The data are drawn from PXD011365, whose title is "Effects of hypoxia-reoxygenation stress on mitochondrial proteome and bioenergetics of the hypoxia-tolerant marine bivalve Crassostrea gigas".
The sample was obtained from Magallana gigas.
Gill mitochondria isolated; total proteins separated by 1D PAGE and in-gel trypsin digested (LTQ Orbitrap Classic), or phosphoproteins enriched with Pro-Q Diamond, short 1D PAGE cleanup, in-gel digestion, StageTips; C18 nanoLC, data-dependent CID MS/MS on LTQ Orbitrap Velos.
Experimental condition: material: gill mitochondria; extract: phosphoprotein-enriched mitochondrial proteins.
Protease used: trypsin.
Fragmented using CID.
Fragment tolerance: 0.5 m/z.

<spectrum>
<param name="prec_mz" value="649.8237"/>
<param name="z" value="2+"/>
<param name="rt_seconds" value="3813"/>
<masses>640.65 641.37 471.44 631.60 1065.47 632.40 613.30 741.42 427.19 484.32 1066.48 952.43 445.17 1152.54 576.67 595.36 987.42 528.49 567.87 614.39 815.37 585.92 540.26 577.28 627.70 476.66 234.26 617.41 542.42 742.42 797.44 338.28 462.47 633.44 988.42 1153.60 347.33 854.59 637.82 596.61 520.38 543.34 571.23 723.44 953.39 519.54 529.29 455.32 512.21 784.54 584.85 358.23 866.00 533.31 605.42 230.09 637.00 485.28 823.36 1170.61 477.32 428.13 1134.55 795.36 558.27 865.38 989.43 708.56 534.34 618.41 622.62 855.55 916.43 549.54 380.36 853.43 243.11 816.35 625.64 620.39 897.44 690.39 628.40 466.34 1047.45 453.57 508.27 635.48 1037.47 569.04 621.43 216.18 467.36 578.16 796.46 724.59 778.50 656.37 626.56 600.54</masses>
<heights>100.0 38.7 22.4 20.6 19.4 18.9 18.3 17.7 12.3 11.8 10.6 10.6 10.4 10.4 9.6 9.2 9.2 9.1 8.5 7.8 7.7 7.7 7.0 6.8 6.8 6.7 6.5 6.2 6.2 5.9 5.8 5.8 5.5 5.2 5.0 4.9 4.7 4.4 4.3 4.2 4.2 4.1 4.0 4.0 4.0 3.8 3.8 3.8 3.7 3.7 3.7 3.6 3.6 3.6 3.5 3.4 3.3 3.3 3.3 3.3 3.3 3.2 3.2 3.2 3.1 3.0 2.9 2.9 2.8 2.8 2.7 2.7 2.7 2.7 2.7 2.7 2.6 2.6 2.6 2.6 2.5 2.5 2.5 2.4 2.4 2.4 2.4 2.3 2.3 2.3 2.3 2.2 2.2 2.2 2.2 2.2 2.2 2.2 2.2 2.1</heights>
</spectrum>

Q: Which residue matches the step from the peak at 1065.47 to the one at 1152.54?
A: The difference is 87.07, which corresponds to serine (S), residue mass 87.03.

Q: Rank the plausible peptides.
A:
#1 [Gln->pyro-Glu]-QMDSLKEHLSK (very high)

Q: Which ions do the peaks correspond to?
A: y2-H2O = 216.18; y2 = 234.26; b2 = 243.11; y3 = 347.33; b4-H2O = 427.19; b4 = 445.17; y8++ = 471.44; y4 = 484.32; y4 isotope = 485.28; b5-H2O = 540.26; b5 = 558.27; y5-H2O = 595.36; y5 = 613.30; y5 isotope = 614.39; parent-H2O++ = 640.65; y6-H2O = 723.44; y6-H2O isotope = 724.59; y6 = 741.42; y6 isotope = 742.42; b7-H2O = 797.44; b7 = 815.37; b7 isotope = 816.35; y7 = 854.59; y7 isotope = 855.55; b8 = 952.43; b8 isotope = 953.39; b9-H2O = 1047.45; b9 = 1065.47; b9 isotope = 1066.48; b10-H2O = 1134.55; b10 = 1152.54; b10 isotope = 1153.60; y10-NH3 = 1170.61

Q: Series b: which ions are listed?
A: b2, b4, b5, b7, b8, b9 and b10.

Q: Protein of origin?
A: 2-oxoisovalerate dehydrogenase subunit alpha (A0A8W8HNG8), residues 409 to 419 (other genes whose proteins hold it: 2).

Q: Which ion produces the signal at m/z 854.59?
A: The ion observed at m/z 854.59 is y7. It represents the last 7 residues (LKEHLSK), charge 1+.

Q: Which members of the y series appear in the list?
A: y2, y3, y4, y5, y6, y7 and y8.